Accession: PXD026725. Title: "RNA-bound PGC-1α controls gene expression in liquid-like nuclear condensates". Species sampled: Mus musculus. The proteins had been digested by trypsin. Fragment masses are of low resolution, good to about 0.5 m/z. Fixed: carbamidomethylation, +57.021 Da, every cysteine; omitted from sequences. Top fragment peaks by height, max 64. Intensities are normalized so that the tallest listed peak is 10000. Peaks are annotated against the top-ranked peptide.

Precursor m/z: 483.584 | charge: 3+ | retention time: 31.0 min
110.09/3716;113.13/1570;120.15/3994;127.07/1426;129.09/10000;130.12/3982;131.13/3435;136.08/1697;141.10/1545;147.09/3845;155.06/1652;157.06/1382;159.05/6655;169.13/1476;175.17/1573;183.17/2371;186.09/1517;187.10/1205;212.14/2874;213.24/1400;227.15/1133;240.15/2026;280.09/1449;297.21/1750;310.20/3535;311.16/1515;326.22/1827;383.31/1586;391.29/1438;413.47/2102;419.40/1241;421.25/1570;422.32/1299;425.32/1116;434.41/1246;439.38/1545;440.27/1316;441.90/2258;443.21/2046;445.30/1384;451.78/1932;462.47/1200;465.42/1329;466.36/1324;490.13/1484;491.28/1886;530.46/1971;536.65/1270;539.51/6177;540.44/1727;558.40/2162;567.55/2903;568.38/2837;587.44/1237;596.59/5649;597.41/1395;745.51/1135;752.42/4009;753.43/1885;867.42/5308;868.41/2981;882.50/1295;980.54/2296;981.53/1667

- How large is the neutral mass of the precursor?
  1447.730 Da = 3 × (m/z − 1.00728).

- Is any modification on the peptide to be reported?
  No, nothing to report.

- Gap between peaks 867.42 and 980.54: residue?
  The match is leucine or isoleucine (L/I): gap 113.12, residue mass 113.08.

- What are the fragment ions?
  y(1)-18: 129.09
b(2): 159.05
y(9)^2: 539.51
y(11)^2: 596.59
y(7): 867.42
y(6): 752.42
y(1): 147.09
y(2): 310.20
y(7) M+1: 868.41
y(8): 980.54
b(10)^2: 441.90
b(3)-18: 240.15
y(6) M+1: 753.43
b(4)-18: 297.21
immonium Y: 136.08
y(8) M+1: 981.53
y(3)-18: 421.25
b(2)-18: 141.10
y(3): 439.38
b(10): 882.50
y(7)^2: 434.41

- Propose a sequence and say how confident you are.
  ASVGGPLDGQKEYK
Assignment confidence: confident, 99%

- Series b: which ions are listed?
  b2 and b10.

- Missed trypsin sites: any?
  Cleavage did not occur after K11; the total is 1.